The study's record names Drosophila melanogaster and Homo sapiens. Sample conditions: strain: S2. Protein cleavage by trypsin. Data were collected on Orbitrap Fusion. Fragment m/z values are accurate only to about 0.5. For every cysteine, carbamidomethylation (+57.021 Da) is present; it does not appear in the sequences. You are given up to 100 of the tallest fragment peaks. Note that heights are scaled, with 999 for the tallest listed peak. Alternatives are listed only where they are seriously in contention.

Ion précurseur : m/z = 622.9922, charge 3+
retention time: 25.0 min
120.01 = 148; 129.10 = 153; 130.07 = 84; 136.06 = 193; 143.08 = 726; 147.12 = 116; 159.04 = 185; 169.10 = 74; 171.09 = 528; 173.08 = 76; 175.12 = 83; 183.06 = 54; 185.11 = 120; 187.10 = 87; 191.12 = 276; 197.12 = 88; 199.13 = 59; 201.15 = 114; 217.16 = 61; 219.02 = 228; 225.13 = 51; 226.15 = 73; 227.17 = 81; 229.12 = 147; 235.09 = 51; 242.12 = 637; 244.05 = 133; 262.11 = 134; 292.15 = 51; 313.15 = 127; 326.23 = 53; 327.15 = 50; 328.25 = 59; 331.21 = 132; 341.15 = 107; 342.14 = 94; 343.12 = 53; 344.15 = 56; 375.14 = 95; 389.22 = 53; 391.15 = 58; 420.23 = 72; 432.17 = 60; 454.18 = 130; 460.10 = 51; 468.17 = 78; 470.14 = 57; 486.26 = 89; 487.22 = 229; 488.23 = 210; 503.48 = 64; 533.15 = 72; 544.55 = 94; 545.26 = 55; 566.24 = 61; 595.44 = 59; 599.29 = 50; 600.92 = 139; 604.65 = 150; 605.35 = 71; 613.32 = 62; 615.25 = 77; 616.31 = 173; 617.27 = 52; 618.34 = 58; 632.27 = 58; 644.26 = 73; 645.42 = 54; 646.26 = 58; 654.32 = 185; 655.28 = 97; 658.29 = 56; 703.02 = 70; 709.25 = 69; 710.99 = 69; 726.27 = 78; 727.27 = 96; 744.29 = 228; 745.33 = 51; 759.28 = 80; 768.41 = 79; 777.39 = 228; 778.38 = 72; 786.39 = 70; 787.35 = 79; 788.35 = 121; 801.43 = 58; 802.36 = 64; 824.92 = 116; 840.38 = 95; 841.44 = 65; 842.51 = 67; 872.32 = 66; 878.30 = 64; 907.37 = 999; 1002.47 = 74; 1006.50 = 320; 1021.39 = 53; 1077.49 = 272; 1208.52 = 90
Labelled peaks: 129.10 y1-H2O, 147.12 y1, 191.12 a2, 219.02 b2, 227.17 y2-NH3, 244.05 y2, 313.15 y3-H2O, 331.21 y3, 389.22 y7^2, 468.17 y4, 486.26 b9-H2O^2, 604.65 y11^2, 654.32 y12^2, 710.99 y13^2, 768.41 y14^2, 777.39 y7, 778.38 y7 13C, 824.92 y15^2, 1006.50 y9, 1208.52 y11
Sequences that fit: {"SMIDLVSDQTPVIHSPK": "almost certain"}
PTMs: none | Elemental formula: C81H135N21O27S | Theoretical neutral mass: 1865.9557 Da | Explained intensity: 23% | Protein: Activated Cdc42 kinase-like (Ack-like, Q9I7F7)